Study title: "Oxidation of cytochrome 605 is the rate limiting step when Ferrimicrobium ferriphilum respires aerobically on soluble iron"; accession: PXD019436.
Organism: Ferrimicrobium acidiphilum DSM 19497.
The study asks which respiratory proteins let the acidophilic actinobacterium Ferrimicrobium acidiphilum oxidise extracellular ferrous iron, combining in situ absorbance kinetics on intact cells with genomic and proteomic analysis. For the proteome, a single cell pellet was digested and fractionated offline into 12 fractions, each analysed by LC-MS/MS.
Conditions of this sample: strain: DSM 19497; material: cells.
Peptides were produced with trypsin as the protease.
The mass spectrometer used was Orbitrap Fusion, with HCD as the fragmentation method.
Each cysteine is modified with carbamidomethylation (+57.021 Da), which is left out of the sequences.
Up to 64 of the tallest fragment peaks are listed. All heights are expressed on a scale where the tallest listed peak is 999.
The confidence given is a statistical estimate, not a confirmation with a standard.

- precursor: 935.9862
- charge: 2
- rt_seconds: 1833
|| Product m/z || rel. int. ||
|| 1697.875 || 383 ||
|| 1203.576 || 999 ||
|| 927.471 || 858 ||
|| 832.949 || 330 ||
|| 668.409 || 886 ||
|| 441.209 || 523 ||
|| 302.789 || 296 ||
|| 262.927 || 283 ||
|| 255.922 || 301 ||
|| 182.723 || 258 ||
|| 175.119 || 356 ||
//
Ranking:
  RVLVAEPGDSEFLPGER, 60%
  something unlisted, 40%
Measured neutral mass: 1869.958 Da
Peak identities: 175.119 y1 | 441.209 y4-17 | 668.409 b6 | 927.471 parent-17^2 | 1203.576 y11